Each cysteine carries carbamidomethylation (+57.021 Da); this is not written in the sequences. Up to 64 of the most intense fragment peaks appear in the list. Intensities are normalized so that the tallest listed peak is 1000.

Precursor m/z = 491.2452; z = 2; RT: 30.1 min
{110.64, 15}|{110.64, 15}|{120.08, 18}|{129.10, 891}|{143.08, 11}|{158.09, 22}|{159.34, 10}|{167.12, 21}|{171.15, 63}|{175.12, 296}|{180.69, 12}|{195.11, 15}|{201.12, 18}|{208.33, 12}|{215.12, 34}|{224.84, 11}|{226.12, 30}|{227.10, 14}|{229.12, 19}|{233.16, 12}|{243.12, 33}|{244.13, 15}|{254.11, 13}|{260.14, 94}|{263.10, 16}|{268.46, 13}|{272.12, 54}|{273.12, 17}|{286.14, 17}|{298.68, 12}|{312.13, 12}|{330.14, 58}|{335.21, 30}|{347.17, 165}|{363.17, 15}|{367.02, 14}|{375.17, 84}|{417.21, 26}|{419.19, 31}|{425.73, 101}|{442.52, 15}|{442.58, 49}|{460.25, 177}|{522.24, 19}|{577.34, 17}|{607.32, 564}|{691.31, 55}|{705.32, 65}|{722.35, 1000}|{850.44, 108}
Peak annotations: y1 at 175.12, y3 at 347.17, y4 at 460.25, y5 at 607.32, y6 at 722.35, y7 at 850.44, y7(2+) at 425.73, b2 at 260.14, b3 at 375.17, b4 at 522.24, y1-NH3 at 158.09, y2-NH3 at 273.12, y3-NH3 at 330.14, y6-NH3 at 705.32, y7-NH3(2+) at 417.21, b2-NH3 at 243.12, internal KD at 244.13, internal DF at 263.10, internal IGD at 286.14, immonium F at 120.08
Sequence: MKDFIGDR, very high, 99%
Precursor error: +0.9 ppm; Intensity explained: 65%; Backbone bonds with an ion: 6 of 7; Protein match: AF4/FMR2 family member 4 (AFF4, Q9UHB7); Location: 62-69; Neutral mass: 980.476 Da; Order not fixed by the main ion series: G6-D7

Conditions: In terms of species, the sample is from Homo sapiens. Fragmentation: HCD.